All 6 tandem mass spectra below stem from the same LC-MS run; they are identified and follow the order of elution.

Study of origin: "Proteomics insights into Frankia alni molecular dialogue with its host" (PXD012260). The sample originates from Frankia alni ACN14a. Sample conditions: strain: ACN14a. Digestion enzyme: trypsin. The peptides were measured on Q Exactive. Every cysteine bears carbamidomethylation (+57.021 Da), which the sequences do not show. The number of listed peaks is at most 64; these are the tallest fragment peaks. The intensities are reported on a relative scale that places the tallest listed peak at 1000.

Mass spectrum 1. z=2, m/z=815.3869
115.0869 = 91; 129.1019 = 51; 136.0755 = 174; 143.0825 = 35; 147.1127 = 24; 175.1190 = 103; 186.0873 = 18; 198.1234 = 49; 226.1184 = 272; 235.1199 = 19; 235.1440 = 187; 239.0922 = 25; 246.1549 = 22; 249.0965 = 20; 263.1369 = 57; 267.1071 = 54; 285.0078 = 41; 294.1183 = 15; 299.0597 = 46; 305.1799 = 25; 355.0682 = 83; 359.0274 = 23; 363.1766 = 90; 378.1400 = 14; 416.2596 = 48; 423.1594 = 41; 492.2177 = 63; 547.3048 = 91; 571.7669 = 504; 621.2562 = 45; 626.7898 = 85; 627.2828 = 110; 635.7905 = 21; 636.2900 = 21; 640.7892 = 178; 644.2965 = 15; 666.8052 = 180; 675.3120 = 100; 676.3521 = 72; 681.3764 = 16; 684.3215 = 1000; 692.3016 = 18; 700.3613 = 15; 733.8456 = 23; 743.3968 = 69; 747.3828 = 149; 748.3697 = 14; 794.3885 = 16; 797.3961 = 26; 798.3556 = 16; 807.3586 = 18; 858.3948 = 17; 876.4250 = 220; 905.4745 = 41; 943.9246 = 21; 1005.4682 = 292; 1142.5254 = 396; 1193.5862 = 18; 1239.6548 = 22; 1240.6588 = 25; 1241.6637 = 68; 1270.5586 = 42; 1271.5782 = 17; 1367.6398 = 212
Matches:
1. YVPQHEEAEMGLAR (prob. 99%)
Mods: none | Bond coverage: 11 of 13 | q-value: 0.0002 | Observed mass: 1628.759 Da | Residues whose order the peaks leave open: Y1-V2, G11-L12
Assignments: 136.0755 [imm(Y)], 175.1190 [y1], 198.1234 [int(PQ-CO)], 226.1184 [int(PQ)], 235.1440 [a2], 246.1549 [y2], 249.0965 [int(HE-H2O)], 263.1369 [b2], 267.1071 [int(HE)], 363.1766 [int(PQH)], 416.2596 [y4], 492.2177 [int(PQHE)], 547.3048 [y5], 571.7669 [y10++], 626.7898 [y11-H2O++], 627.2828 [y11-NH3++], 635.7905 [y11++], 636.2900 [y11++ M+1], 675.3120 [y12-H2O++], 676.3521 [y6], 684.3215 [y12++], 692.3016 [int(PQHEEA)], 747.3828 [y7], 876.4250 [y8], 1005.4682 [y9], 1142.5254 [y10], 1367.6398 [y12]

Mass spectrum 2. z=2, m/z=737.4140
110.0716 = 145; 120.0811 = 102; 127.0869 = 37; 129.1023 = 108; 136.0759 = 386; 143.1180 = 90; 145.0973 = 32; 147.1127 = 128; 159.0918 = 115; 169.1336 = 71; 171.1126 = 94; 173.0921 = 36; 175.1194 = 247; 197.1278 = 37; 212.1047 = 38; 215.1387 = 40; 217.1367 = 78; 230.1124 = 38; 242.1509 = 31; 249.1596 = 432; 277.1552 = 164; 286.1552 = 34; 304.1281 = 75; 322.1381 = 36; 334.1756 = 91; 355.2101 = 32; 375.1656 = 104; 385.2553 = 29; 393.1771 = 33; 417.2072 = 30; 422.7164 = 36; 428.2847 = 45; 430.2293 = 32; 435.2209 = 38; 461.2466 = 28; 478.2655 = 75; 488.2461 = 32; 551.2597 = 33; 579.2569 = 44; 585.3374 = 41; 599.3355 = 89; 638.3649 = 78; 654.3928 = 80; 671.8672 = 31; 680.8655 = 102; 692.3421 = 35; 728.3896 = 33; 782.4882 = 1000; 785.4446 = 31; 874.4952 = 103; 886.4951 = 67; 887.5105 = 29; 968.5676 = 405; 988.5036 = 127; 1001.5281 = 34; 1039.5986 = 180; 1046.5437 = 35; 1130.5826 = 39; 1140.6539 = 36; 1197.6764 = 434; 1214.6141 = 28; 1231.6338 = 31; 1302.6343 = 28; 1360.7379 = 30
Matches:
1. IYGTAWPTRPALK (prob. 99%)
Mods: none | Bond coverage: 9 of 12 | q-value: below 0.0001 | Observed mass: 1472.813 Da | Residues whose order the peaks leave open: P7-R9, P10-A11
Assignments: 129.1023 [y1-H2O], 136.0759 [imm(Y)], 145.0973 [int(TA-CO)], 147.1127 [y1], 159.0918 [imm(W)], 173.0921 [int(TA)], 212.1047 [int(GTA-H2O)], 230.1124 [int(GTA)], 249.1596 [a2], 277.1552 [b2], 304.1281 [int(YGT-H2O)], 322.1381 [int(YGT)], 334.1756 [b3], 355.2101 [int(PTR)], 393.1771 [int(YGTA)], 417.2072 [b4-H2O], 428.2847 [y4], 435.2209 [b4], 488.2461 [b5-H2O], 599.3355 [y11++], 671.8672 [y12-H2O++], 680.8655 [y12++], 692.3421 [b6], 782.4882 [y7], 968.5676 [y8], 1039.5986 [y9], 1046.5437 [b9], 1140.6539 [y10], 1197.6764 [y11], 1214.6141 [b11], 1360.7379 [y12]

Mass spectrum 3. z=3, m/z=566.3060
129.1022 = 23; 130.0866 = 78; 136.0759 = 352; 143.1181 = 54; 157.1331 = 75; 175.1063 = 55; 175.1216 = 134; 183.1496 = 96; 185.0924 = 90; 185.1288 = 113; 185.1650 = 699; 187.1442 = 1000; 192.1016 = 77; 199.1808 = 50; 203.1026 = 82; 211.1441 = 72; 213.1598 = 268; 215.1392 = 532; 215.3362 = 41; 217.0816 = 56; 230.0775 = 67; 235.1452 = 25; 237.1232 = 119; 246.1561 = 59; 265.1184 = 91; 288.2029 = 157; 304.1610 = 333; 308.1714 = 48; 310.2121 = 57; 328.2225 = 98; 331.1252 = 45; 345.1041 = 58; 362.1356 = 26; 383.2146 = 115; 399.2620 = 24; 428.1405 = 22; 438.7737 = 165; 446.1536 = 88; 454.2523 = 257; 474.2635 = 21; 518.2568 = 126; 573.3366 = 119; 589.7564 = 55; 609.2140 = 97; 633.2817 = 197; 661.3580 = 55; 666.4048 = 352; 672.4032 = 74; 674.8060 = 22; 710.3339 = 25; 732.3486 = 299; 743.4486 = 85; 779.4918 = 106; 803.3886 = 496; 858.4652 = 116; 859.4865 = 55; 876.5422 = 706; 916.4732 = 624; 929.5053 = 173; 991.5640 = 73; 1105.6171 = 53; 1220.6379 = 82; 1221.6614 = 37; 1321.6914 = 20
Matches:
1. IVYTDNDPIVLAHAR (prob. 99%)
Mods: none | Bond coverage: 12 of 14 | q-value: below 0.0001 | Observed mass: 1695.896 Da | Residues whose order the peaks leave open: I1-V2, V10-L11
Assignments: 136.0759 [imm(Y)], 175.1216 [y1], 185.1650 [a2], 213.1598 [b2], 246.1561 [y2], 310.2121 [int(PIV)], 331.1252 [int(TDN)], 345.1041 [int(DND)], 383.2146 [y3], 438.7737 [y8++], 446.1536 [int(TDND)], 454.2523 [y4], 666.4048 [y6], 779.4918 [y7], 876.5422 [y8], 991.5640 [y9], 1105.6171 [y10], 1220.6379 [y11], 1321.6914 [y12]

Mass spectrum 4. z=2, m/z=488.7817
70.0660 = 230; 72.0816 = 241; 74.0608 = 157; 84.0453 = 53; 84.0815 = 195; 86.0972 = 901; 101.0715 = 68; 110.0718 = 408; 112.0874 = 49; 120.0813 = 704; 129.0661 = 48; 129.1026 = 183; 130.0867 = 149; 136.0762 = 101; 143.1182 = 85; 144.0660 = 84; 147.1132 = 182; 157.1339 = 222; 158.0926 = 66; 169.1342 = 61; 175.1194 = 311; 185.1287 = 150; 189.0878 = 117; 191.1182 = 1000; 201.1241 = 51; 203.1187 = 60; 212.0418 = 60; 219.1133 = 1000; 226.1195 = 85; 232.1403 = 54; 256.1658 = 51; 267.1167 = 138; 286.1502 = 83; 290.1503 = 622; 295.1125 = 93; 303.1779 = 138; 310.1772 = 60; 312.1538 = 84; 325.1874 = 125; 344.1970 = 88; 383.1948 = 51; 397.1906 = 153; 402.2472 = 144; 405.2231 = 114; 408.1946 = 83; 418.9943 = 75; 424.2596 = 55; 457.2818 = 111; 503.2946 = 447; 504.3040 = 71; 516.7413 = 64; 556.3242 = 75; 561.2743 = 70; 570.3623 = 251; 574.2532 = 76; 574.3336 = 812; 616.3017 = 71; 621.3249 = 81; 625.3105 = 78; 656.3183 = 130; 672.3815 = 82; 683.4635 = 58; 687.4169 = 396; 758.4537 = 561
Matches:
1. AFALATVAGR (prob. 99%)
Mods: none | Bond coverage: 8 of 9 | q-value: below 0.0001 | Observed mass: 975.549 Da | Residues whose order the peaks leave open: A1-F2
Assignments: 72.0816 [imm(V)], 74.0608 [imm(T)], 86.0972 [imm(L/I)], 101.0715 [int(AG-CO)], 112.0874 [imm(R-NH3)], 120.0813 [imm(F)], 129.0661 [int(AG)], 157.1339 [int(AL-CO)], 158.0926 [y1-NH3], 175.1194 [y1], 185.1287 [int(AL)], 191.1182 [a2], 201.1241 [int(TV)], 219.1133 [b2], 232.1403 [y2], 256.1658 [int(ALA)], 286.1502 [y3-NH3], 290.1503 [b3], 303.1779 [y3], 402.2472 [y4], 503.2946 [y5], 556.3242 [y6-H2O], 574.3336 [y6], 687.4169 [y7], 758.4537 [y8]

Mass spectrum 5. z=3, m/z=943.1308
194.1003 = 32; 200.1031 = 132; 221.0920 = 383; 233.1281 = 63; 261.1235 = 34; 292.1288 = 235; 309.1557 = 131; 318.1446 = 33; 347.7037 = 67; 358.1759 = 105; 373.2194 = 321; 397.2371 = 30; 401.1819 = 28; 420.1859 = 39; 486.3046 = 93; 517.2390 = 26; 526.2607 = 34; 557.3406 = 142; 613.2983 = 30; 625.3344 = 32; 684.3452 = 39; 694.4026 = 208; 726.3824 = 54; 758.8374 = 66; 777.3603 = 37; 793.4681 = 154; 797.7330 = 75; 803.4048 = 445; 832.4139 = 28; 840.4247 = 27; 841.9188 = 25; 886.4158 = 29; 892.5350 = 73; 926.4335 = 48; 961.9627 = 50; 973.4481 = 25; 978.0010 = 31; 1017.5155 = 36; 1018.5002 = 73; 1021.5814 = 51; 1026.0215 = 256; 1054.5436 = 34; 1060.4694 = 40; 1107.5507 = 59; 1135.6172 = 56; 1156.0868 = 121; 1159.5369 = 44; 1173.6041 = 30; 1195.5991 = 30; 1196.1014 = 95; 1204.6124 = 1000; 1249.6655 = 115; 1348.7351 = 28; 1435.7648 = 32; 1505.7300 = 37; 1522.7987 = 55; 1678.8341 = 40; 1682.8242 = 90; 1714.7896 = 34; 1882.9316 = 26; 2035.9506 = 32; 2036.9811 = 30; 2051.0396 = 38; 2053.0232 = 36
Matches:
1. GYAQPPYPASICSSVNNEVVHAIPTR (prob. 99%)
Mods: only the fixed ones | Bond coverage: 20 of 25 | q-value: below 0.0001 | Observed mass: 2826.371 Da | Residues whose order the peaks leave open: G1-Y2, P8-A9, S10-I11, P24-R26
Assignments: 200.1031 [int(AQ)], 221.0920 [b2], 233.1281 [int(PY-CO)], 261.1235 [int(PY)], 292.1288 [b3], 347.7037 [y6++], 358.1759 [int(PPY)], 373.2194 [y3], 397.2371 [y7++], 420.1859 [b4], 486.3046 [y4], 517.2390 [b5], 557.3406 [y5], 613.2983 [int(PPYPAS)], 625.3344 [y11++], 694.4026 [y6], 777.3603 [b7], 793.4681 [y7], 841.9188 [y15++], 892.5350 [y8], 1017.5155 [y19-NH3++], 1021.5814 [y9], 1026.0215 [y19++], 1107.5507 [y20++], 1135.6172 [y10], 1156.0868 [y21++], 1195.5991 [y22-H2O++], 1196.1014 [y22-NH3++], 1204.6124 [y22++], 1249.6655 [y11], 1348.7351 [y12], 1435.7648 [y13], 1522.7987 [y14], 1682.8242 [y15], 1882.9316 [y17], 2051.0396 [y19]

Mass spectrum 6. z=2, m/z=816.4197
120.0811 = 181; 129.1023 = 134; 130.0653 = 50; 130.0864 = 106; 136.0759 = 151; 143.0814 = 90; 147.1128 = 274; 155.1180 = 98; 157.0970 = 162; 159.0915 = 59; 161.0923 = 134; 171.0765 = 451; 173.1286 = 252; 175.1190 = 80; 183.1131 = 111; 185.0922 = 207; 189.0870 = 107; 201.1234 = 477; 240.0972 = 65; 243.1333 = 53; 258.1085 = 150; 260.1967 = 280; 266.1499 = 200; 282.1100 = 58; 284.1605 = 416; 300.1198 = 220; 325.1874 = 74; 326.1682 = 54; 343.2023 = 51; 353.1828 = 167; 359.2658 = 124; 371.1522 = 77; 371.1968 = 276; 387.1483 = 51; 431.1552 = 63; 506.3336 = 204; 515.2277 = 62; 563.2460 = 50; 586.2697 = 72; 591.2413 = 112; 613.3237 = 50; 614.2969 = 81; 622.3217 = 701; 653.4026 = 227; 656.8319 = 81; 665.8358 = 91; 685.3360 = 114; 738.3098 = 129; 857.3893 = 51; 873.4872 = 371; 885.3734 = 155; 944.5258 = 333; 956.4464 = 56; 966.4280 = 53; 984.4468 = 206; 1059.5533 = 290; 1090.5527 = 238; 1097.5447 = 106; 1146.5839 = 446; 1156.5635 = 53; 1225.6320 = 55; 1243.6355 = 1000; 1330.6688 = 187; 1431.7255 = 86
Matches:
1. LSTSPSDAGYFFVIK (prob. 99%)
Mods: none | Bond coverage: 12 of 14 | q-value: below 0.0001 | Observed mass: 1630.825 Da | Residues whose order the peaks leave open: L1-S2, G9-Y10
Assignments: 120.0811 [imm(F)], 129.1023 [y1-H2O], 130.0864 [y1-NH3], 136.0759 [imm(Y)], 147.1128 [y1], 157.0970 [int(SP-CO)], 161.0923 [int(ST-CO)], 171.0765 [int(ST-H2O)], 173.1286 [a2], 183.1131 [b2-H2O], 185.0922 [int(SP)], 189.0870 [int(ST)], 201.1234 [b2], 260.1967 [y2], 282.1100 [int(PSD-H2O)], 284.1605 [b3-H2O], 300.1198 [int(PSD)], 359.2658 [y3], 371.1968 [b4-H2O], 387.1483 [int(SPSD)], 506.3336 [y4], 515.2277 [int(GYFF)], 591.2413 [int(PSDAGY)], 622.3217 [y11++], 653.4026 [y5], 656.8319 [y12-H2O++], 665.8358 [y12++], 873.4872 [y7], 944.5258 [y8], 1059.5533 [y9], 1146.5839 [y10], 1225.6320 [y11-H2O], 1243.6355 [y11], 1330.6688 [y12], 1431.7255 [y13]